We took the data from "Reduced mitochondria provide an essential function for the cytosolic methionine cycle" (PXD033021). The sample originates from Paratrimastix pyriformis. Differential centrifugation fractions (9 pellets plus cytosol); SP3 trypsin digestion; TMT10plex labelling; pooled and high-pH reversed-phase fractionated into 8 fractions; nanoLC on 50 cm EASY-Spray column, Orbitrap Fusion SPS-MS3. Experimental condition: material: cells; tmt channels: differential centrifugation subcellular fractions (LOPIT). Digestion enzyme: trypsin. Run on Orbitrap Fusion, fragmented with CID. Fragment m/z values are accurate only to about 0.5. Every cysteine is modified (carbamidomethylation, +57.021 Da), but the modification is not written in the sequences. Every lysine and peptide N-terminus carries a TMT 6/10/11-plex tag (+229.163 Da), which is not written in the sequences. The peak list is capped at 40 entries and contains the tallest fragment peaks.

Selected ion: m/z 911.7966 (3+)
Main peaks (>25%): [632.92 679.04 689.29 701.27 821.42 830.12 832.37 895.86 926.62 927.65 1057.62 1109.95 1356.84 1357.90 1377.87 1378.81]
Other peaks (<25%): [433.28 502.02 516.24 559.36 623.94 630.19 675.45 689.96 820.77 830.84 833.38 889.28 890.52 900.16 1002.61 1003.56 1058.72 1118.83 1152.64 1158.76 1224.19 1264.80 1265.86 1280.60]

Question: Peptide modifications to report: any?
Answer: Yes, this peptide carries oxidation on M10.

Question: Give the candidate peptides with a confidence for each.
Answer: EEAAAMGIDM(+15.99)LPTTMPEAIEVLR (98%)

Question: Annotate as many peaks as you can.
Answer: 516.24 y4, 926.62 y8, 1057.62 y9, 1158.76 y10, 1356.84 y12, 679.04 y12^2, 559.36 b3, 701.27 b5, 832.37 b6, 889.28 b7, 1002.61 b8, 1264.80 b10, 632.92 b10^2, 1377.87 b11, 689.29 b11^2, 1109.95 b19^2, 1280.60 b22^2, 830.12 b14-H2O^2, 630.19 b4 or y11^2, 833.38 b6 iso1, 927.65 y8 iso1, 1003.56 b8 iso1, 1058.72 y9 iso1, 1265.86 b10 iso1, 1357.90 y12 iso1, 1378.81 b11 iso1

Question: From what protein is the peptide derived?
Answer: Glutamine synthetase (PAPYR_6825, A0ABQ8UJ02), residues 379 to 401.

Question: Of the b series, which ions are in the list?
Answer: b3, b5, b6, b7, b8, b10, b11, b19 and b22.